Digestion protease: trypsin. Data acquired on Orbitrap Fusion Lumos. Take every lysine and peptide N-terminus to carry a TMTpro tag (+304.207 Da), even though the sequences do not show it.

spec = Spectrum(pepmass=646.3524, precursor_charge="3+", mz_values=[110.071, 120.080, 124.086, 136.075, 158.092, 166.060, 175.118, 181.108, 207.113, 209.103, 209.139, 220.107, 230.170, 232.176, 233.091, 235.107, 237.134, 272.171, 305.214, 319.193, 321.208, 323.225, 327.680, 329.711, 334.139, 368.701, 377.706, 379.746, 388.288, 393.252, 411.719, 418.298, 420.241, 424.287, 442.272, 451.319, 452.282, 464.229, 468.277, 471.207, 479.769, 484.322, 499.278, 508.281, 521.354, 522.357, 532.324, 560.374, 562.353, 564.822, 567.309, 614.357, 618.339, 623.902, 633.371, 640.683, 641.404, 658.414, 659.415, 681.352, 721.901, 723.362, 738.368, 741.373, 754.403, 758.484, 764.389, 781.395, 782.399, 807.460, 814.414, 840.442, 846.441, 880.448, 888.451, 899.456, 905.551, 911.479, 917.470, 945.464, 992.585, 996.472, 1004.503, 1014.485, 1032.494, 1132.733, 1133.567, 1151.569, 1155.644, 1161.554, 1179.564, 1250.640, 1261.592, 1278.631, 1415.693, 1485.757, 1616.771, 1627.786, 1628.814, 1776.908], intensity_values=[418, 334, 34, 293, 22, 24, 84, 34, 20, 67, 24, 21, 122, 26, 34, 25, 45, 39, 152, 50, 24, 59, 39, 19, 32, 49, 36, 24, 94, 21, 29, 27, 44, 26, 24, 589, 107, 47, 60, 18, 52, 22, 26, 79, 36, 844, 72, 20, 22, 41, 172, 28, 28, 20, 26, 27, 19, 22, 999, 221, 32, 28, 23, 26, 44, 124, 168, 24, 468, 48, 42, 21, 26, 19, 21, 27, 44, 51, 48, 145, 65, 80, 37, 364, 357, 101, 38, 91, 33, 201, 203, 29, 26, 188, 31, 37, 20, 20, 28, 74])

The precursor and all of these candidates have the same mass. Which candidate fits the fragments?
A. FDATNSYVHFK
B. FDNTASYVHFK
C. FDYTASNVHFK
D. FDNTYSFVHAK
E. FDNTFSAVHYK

It is D, FDNTYSFVHAK. Count of matched b and y ions: 4 for A, 7 for B, 4 for C, 18 for D and 7 for E.

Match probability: 0.99
Peak assignments: y3 = 659.42, y2 = 522.36, y1 = 451.32, b4 = 782.40, immonium H = 110.07, b6-H2O = 1014.49, b6 = 1032.49, immonium F = 120.08, immonium Y = 136.08, b3 = 681.35, b7 = 1179.56, b7-H2O = 1161.55, b8 = 1278.63, b2 = 567.31, b4-H2O = 764.39, whole tag = 305.21, b5 = 945.46, y4 = 758.48, b1 = 452.28, a7 = 1151.57, int(HA) = 209.10, y6 = 992.59, a5 = 917.47, int(VH) = 237.13, y5 = 905.55, a4 = 754.40, y10 = 1485.76, a6 = 1004.50, int(HA-CO) = 181.11, y7 = 1155.64, b9 = 1415.69, a8 = 1250.64, a1 = 424.29, int(SF) = 235.11, int(VH-CO) = 209.14, y4^2+ = 379.75, int(SF-CO) = 207.11, y3-H2O = 641.40